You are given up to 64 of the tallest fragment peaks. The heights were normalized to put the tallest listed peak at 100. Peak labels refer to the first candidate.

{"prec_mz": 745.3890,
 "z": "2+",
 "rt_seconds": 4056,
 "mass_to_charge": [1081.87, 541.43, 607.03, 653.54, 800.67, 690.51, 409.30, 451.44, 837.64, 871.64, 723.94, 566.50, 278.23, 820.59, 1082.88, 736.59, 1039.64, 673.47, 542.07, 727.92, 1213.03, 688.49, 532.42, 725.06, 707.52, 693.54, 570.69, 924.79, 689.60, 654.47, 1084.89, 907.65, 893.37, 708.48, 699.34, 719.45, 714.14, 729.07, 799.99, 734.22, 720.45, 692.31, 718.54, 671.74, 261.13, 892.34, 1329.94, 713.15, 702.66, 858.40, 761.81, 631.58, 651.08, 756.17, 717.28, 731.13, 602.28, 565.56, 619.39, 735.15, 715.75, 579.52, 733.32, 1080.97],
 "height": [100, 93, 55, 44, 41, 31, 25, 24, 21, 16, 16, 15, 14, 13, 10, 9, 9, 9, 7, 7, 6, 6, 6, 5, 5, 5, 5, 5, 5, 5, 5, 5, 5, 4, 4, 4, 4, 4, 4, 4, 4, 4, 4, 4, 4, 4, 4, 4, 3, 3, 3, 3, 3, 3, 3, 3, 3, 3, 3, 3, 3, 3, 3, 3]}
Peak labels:
* 278.23 = b(2)
* 409.30 = b(3)
* 451.44 = y(1)
* 541.43 = y(7)++
* 566.50 = y(2)
* 607.03 = y(8)++
* 619.39 = b(5)
* 653.54 = y(3)
* 654.47 = y(3) M+1
* 673.47 = b(6)-NH3
* 688.49 = y(9)++
* 690.51 = b(6)
* 736.59 = precursor-H2O++
* 800.67 = y(4)
* 820.59 = b(7)-NH3
* 837.64 = b(7)
* 871.64 = y(5)
* 907.65 = b(8)-NH3
* 1039.64 = b(9)
* 1081.87 = y(7)
* 1082.88 = y(7) M+1
Shortlist:
- NYMPLAFSDK(tmtpro) 0.99
Formula: C62[13C]7H105N13[15N]2O19S | Calculated mass: 1488.7607 Da | Mass error: +1.8 ppm | Matched intensity: 75% | Cleavages seen: 8 of 9 | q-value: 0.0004 | From protein: Dynactin subunit 4 (DCTN4, Q9UJW0) | Protein positions: 172-181 | Protein's organism: Homo sapiens | Observed mass: 1488.763 Da

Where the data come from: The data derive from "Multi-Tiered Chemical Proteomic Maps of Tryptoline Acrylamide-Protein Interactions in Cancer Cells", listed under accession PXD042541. The sample originates from Homo sapiens. Sample details: strain: Ramos; material: cells. The protease used was trypsin. Method used for fragmentation: CID. The fragment scans are low resolution (about ±0.5 m/z).